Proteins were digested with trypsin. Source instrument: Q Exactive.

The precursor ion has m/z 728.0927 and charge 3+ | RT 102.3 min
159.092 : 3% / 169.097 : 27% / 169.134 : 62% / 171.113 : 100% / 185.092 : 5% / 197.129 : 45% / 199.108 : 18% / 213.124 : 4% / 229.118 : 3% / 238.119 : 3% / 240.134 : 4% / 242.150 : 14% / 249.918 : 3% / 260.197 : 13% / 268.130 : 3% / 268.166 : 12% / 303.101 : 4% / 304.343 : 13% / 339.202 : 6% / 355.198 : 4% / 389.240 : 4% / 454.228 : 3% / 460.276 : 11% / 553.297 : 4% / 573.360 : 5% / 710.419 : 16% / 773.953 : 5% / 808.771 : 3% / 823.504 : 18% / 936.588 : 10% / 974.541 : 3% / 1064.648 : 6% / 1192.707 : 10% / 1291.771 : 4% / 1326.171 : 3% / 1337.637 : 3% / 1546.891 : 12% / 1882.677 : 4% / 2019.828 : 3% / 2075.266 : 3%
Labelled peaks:
260.197,y2 +IK
389.240,y3 +E
460.276,y4 +A
573.360,y5 +L
710.419,y6 +H
823.504,y7 +L
936.588,y8 +L
1064.648,y9 +Q
1192.707,y10 +Q
1291.771,y11 +V
1546.891,y14 +PSA
773.953,y14++
171.113,b2 +VA
242.150,b3 +A
339.202,b4 +P
169.097,internal-AP
169.134,internal-PV-CO
185.092,internal-PS
197.129,internal-PV
199.108,internal-PT
240.134,internal-AAP
268.166,internal-APV
355.198,internal-PSAV
454.228,internal-PTPSA
553.297,internal-PTPSAV
Hits:
1) VAAPVPTPSAVQQLLHLAEIK (0.99)
Theoretical neutral mass: 2181.2521 Da
Precursor mass error: +1.9 ppm
Explained intensity: 87%
Backbone bonds with an ion: 14 of 20
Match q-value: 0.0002
Residues whose order the peaks leave open: V1-A2, V5-T7, P8-A10, I20-K21